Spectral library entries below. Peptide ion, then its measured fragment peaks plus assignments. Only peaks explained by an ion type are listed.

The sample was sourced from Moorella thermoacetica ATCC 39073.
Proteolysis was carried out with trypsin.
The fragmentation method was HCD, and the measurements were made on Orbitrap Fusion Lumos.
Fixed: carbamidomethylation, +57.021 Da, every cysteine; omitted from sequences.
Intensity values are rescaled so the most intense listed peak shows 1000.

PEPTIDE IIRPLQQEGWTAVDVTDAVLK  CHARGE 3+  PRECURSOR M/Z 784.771
mz 129.102 abund 509 y(1)-H2O
mz 145.097 abund 134 internal TA-CO
mz 147.113 abund 222 y(1)
mz 159.092 abund 752 Imm-W
mz 173.092 abund 174 internal TA
mz 183.149 abund 167 internal PL-CO
mz 199.180 abund 210 a(2)
mz 211.145 abund 161 internal PL
mz 260.197 abund 267 y(2)
mz 286.140 abund 150 internal AVD
mz 339.205 abund 128 internal PLQ
mz 359.265 abund 114 y(3)
mz 383.277 abund 546 b(3)
mz 387.187 abund 286 internal TAVD
mz 430.303 abund 249 y(4)
mz 545.330 abund 179 y(5)
mz 593.411 abund 166 b(5)
mz 596.309 abund 117 internal PLQQE
mz 646.379 abund 407 y(6)
mz 661.867 abund 159 b(11)++
mz 688.878 abund 150 b(12)-NH3++
mz 721.473 abund 482 b(6)
mz 745.450 abund 341 y(7)
mz 849.539 abund 290 b(7)
mz 860.473 abund 1000 y(8)
mz 959.544 abund 754 y(9)
mz 978.580 abund 407 b(8)
mz 1030.578 abund 658 y(10)
mz 1035.595 abund 822 b(9)
mz 1103.601 abund 142 b(20)++
mz 1131.629 abund 473 y(11)
mz 1193.675 abund 372 a(10)
mz 1221.665 abund 294 b(10)
Match confidence: 0.99